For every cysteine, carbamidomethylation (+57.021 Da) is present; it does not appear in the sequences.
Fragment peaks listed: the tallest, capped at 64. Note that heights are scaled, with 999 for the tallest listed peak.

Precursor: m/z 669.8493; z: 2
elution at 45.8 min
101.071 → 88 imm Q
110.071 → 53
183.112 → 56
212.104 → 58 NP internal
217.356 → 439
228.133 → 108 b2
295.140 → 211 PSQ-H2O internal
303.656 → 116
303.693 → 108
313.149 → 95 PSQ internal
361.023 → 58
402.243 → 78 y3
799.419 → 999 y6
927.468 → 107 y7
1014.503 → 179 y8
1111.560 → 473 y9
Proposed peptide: INPSQPNWINR
Confidence: very high, 99%
Calculated mass: 1337.6840 Da; Precursor mass error: +0.0 ppm; Intensity explained: 74%; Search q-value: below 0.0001; Organism: Streptococcus mutans; Order not fixed by the main ion series: I1-N2, P6-W8, I9-R11

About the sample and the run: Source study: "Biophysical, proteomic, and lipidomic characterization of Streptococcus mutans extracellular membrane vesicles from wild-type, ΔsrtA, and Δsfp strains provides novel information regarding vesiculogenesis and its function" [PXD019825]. Sample from Streptococcus mutans serotype C. Experimental condition: material: cytoplasmic membrane; medium: Terleckyj defined medium; genotype: wild type. Digestion: trypsin. The peptides were measured on Q Exactive HF.